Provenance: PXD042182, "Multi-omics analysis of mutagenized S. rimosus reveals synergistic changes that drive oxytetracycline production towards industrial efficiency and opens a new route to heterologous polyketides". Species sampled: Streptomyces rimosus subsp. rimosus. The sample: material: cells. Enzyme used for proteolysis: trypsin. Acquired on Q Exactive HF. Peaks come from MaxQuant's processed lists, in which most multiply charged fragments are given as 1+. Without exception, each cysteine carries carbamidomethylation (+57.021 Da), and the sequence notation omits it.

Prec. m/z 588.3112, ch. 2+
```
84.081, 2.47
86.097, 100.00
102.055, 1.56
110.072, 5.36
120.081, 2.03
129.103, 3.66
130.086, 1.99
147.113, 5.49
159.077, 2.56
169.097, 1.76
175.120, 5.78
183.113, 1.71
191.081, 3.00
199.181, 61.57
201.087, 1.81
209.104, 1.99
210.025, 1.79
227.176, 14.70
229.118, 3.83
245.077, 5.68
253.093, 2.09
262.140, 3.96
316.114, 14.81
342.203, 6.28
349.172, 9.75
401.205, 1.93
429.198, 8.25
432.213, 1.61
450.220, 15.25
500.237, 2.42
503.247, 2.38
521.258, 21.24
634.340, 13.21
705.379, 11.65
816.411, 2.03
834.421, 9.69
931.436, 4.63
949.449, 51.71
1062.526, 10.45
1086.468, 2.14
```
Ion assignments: y1 +K at 147.11; y2 +D at 262.14; y3 +S at 349.17; y4 +T at 450.22; y5 +A at 521.26; y6 +I at 634.34; y7 +A at 705.38; y8 +E at 834.42; y9 +D at 949.45; y10 +L at 1062.53; b2 +LL at 227.18; b3 +D at 342.20; y1-H2O at 129.10; y1-NH3 at 130.09; y4-H2O at 432.21; y5-H2O at 503.25; y8-H2O at 816.41; y9-H2O at 931.44; a2 at 199.18; EA internal at 201.09; LD internal at 229.12; DE internal at 245.08; DEA internal at 316.11; LDEA internal at 429.20; immonium K-NH3 at 84.08; immonium L/I at 86.10; immonium E at 102.06
Call: LLDEAIATSDK (confidence 99%)
Modified residues: none; Monoisotopic mass: 1174.6081 Da; Matched intensity: 92%; Bonds covered: 10 of 10; Source protein: D,D-dipeptide-binding periplasmic protein DdpA (ddpA1, A0ABY3YYQ5); Neutral mass: 1174.608 Da; Stretches of unproven order: none